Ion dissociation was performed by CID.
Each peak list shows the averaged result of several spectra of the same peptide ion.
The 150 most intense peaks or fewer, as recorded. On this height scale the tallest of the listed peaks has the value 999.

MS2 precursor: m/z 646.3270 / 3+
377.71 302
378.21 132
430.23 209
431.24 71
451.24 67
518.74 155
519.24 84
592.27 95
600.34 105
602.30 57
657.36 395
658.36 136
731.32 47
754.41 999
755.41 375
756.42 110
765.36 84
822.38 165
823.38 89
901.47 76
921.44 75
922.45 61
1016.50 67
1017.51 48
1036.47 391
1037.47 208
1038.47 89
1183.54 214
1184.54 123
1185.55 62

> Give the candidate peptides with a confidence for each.
ANRPYYGVDFPGGLPTGR
Confidence: 0.99
Runners-up: none

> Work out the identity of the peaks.
y8^2+: 377.71
y8^2+ isotope: 378.21
y4: 430.23
y4 isotope: 431.24
y9^2+: 451.24
b9^2+: 518.74
b9^2+ isotope: 519.24
b10^2+: 592.27
y6: 600.34
b5: 602.30
y7: 657.36
y7 isotope: 658.36
y8: 754.41
y8 isotope: 755.41
y8 2nd isotope: 756.42
b6: 765.36
b7: 822.38
b7 isotope: 823.38
y9: 901.47
b8: 921.44
b8 isotope: 922.45
y10: 1016.50
y10 isotope: 1017.51
b9: 1036.47
b9 isotope: 1037.47
b9 2nd isotope: 1038.47
b10: 1183.54
b10 isotope: 1184.54
b10 2nd isotope: 1185.55

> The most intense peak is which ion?
Assignment for m/z 754.41: y8, i.e. the last 8 residues (PGGLPTGR), charge 1+.

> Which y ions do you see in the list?
y4, y6, y7, y8, y9 and y10.

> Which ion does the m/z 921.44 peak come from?
The peak at m/z 921.44 belongs to b8, i.e. the first 8 residues (ANRPYYGV), charge 1+.